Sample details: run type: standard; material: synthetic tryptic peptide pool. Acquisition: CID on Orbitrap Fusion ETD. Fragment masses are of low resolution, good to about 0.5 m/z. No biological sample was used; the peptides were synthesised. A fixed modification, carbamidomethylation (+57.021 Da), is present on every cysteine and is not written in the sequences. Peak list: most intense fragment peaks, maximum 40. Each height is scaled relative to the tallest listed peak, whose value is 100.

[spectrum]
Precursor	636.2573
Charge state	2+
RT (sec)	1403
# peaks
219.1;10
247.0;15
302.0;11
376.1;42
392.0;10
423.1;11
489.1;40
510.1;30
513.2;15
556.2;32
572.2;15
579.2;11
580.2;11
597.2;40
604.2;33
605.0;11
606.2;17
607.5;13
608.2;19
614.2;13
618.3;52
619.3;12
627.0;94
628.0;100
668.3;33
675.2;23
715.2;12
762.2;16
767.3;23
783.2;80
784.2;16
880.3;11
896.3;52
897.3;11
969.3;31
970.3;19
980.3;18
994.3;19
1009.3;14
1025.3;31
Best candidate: DMELDASSM[Oxidation]EK 99%
Formula: C49H82N12O23S2
Theoretical neutral mass: 1270.5057 Da
Error: -4.5 ppm
Intensity explained: 58%
Neutral mass: 1270.500 Da
Residues the ladder does not order: D1-M2, M9-K11
Identified fragments: 219.1 -> a2+, 247.0 -> b2+, 376.1 -> b3+, 392.0 -> y7++, 423.1 -> y3+, 489.1 -> b4+, 510.1 -> y4+, 513.2 -> y9++, 579.2 -> y5-H2O+ or y10++, 597.2 -> y5+, 604.2 -> b5+, 605.0 -> b5+ 13C, 627.0 -> parent-H2O++, 668.3 -> y6+, 675.2 -> b6+, 762.2 -> b7+, 783.2 -> y7+, 784.2 -> y7+ 13C, 896.3 -> y8+, 897.3 -> y8+ 13C, 1025.3 -> y9+